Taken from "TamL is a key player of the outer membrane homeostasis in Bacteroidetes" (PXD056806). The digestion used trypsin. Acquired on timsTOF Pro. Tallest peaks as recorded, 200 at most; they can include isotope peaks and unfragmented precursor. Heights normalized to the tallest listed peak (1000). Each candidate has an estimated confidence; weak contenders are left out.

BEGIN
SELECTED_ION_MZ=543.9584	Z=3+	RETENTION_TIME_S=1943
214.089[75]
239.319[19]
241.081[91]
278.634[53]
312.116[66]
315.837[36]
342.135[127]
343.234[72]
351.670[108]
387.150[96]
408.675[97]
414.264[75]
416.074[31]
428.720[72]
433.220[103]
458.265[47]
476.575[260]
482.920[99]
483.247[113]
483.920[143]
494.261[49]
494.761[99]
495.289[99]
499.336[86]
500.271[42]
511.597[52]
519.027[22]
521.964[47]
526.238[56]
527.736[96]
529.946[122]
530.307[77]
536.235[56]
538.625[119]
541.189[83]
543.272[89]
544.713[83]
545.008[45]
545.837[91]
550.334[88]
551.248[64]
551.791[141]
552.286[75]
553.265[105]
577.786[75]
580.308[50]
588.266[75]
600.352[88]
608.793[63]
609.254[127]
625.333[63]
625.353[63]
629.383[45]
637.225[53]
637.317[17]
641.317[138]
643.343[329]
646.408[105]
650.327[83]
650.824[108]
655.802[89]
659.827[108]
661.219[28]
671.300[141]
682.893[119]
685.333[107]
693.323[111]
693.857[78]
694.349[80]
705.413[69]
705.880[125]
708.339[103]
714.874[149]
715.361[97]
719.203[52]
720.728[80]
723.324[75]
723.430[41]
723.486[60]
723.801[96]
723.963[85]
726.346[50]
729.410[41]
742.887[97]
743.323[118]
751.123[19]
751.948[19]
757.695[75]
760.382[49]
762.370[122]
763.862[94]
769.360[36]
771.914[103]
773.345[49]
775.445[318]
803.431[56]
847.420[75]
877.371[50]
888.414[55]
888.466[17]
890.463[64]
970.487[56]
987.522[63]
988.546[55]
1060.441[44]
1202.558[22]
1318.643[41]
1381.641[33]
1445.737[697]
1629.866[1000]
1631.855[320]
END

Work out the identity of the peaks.
343.234 [y3+ +VPK] | 499.336 [y4+ +R] | 646.408 [y5+ +F] | 775.445 [y6+ +E] | 890.463 [y7+ +D] | 987.522 [y8+ +P] | 494.261 [y8++] | 608.793 [y10++ +DN] | 1445.737 [y12+ +KT] | 414.264 [b4+] | 643.343 [b6+ +DN] | 693.857 [b12++] | 629.383 [y5-NH3+] | 970.487 [y8-NH3+] | 650.327 [y11-H2O++] | 650.824 [y11-NH3++] | 714.874 [y12-NH3++] | 625.333 [b6-H2O+] | 685.333 [b12-NH3++] | 1629.866 [p+] | 433.220 [int(EFR)]

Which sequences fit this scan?
AIKTDNPDEFRVPK (confidence 0.99)

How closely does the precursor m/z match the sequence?
Theory gives m/z 543.9580; the error is then +0.7 ppm.

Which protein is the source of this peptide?
NusB antitermination factor (SAMN05444388_10659, A0A1M5PV24), residues 189 to 202.

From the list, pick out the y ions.
y3, y4, y5, y6, y7, y8, y10 and y12.

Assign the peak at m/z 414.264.
m/z 414.264: b4+, the first 4 residues (AIKT), charge 1+.